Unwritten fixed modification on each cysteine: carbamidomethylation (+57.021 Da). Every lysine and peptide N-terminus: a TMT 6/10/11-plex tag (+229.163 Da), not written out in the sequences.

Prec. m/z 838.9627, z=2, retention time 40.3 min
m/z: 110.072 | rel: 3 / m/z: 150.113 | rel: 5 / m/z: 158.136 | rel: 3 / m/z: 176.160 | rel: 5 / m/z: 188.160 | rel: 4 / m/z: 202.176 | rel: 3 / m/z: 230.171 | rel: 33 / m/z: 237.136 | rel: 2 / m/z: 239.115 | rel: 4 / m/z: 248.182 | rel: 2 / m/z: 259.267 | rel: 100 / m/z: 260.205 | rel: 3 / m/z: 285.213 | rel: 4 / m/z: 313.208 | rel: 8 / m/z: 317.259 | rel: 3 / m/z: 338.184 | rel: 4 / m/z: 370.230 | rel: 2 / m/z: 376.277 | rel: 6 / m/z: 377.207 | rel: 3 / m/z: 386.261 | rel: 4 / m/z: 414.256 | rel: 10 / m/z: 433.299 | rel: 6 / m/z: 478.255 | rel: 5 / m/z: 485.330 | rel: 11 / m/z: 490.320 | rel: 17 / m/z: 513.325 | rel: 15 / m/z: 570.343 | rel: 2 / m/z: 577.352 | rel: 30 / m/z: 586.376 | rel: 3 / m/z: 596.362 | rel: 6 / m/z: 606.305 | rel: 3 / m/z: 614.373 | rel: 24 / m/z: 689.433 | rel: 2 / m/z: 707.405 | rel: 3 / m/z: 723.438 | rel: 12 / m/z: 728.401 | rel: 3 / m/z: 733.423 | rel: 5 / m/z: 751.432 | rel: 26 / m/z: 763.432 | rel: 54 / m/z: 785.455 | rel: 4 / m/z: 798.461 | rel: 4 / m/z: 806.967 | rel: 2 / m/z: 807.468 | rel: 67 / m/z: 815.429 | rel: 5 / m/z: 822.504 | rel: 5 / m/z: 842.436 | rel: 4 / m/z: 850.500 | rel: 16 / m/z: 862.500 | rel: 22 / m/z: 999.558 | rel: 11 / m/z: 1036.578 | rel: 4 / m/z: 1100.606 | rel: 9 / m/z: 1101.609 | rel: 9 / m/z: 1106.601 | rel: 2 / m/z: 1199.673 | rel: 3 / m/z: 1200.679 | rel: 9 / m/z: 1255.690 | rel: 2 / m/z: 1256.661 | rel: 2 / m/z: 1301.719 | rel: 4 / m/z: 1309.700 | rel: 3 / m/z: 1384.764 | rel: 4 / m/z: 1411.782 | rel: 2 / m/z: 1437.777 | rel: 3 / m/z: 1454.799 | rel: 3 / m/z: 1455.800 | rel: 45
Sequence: M[Oxidation]TVTHVWSGGK, confident, 99%
Modified residues: oxidation on M1
Calculated mass: 1675.9122 Da
Intensity explained: 47%
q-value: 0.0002
Protein: Calcium-transporting ATPase (yloB, O34431)
Fragment annotation:
m/z: 110.072 | rel: 3 | label: imm H / m/z: 150.113 | rel: 5 | label: unknown / m/z: 158.136 | rel: 3 | label: unknown / m/z: 176.160 | rel: 5 | label: unknown / m/z: 188.160 | rel: 4 | label: unknown / m/z: 202.176 | rel: 3 | label: unknown / m/z: 230.171 | rel: 33 | label: whole tag / m/z: 237.136 | rel: 2 | label: unknown / m/z: 239.115 | rel: 4 | label: unknown / m/z: 248.182 | rel: 2 | label: unknown / m/z: 259.267 | rel: 100 | label: unknown / m/z: 260.205 | rel: 3 | label: unknown / m/z: 285.213 | rel: 4 | label: unknown / m/z: 313.208 | rel: 8 | label: unknown / m/z: 317.259 | rel: 3 | label: unknown / m/z: 338.184 | rel: 4 | label: int. VTH / m/z: 370.230 | rel: 2 | label: unknown / m/z: 376.277 | rel: 6 | label: y1+ / m/z: 377.207 | rel: 3 | label: b1+ / m/z: 386.261 | rel: 4 | label: unknown / m/z: 414.256 | rel: 10 | label: b2-CH4SO+ / m/z: 433.299 | rel: 6 | label: y2+ / m/z: 478.255 | rel: 5 | label: b2+ / m/z: 485.330 | rel: 11 | label: unknown / m/z: 490.320 | rel: 17 | label: y3+ / m/z: 513.325 | rel: 15 | label: b3-CH4SO+ / m/z: 570.343 | rel: 2 | label: unknown / m/z: 577.352 | rel: 30 | label: y4+ / m/z: 586.376 | rel: 3 | label: unknown / m/z: 596.362 | rel: 6 | label: unknown / m/z: 606.305 | rel: 3 | label: unknown / m/z: 614.373 | rel: 24 | label: b4-CH4SO+ / m/z: 689.433 | rel: 2 | label: unknown / m/z: 707.405 | rel: 3 | label: unknown / m/z: 723.438 | rel: 12 | label: unknown / m/z: 728.401 | rel: 3 | label: unknown / m/z: 733.423 | rel: 5 | label: unknown / m/z: 751.432 | rel: 26 | label: b5-CH4SO+ / m/z: 763.432 | rel: 54 | label: y5+ / m/z: 785.455 | rel: 4 | label: unknown / m/z: 798.461 | rel: 4 | label: unknown / m/z: 806.967 | rel: 2 | label: prec-CH4SO++ / m/z: 807.468 | rel: 67 | label: unknown / m/z: 815.429 | rel: 5 | label: b5+ / m/z: 822.504 | rel: 5 | label: unknown / m/z: 842.436 | rel: 4 | label: unknown / m/z: 850.500 | rel: 16 | label: b6-CH4SO+ / m/z: 862.500 | rel: 22 | label: y6+ / m/z: 999.558 | rel: 11 | label: y7+ / m/z: 1036.578 | rel: 4 | label: b7-CH4SO+ / m/z: 1100.606 | rel: 9 | label: y8+ / m/z: 1101.609 | rel: 9 | label: y8+ M+1 / m/z: 1106.601 | rel: 2 | label: unknown / m/z: 1199.673 | rel: 3 | label: y9+ / m/z: 1200.679 | rel: 9 | label: unknown / m/z: 1255.690 | rel: 2 | label: unknown / m/z: 1256.661 | rel: 2 | label: unknown / m/z: 1301.719 | rel: 4 | label: unknown / m/z: 1309.700 | rel: 3 | label: unknown / m/z: 1384.764 | rel: 4 | label: unknown / m/z: 1411.782 | rel: 2 | label: unknown / m/z: 1437.777 | rel: 3 | label: unknown / m/z: 1454.799 | rel: 3 | label: unknown / m/z: 1455.800 | rel: 45 | label: unknown

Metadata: Taxon: Bacillus subtilis PY79. Conditions of this sample: strain: PY79; material: mature spores; extract: high pH reversed-phase peptide fraction; fraction: 7. Cleaved with trypsin. Instrument for these spectra: Orbitrap Fusion.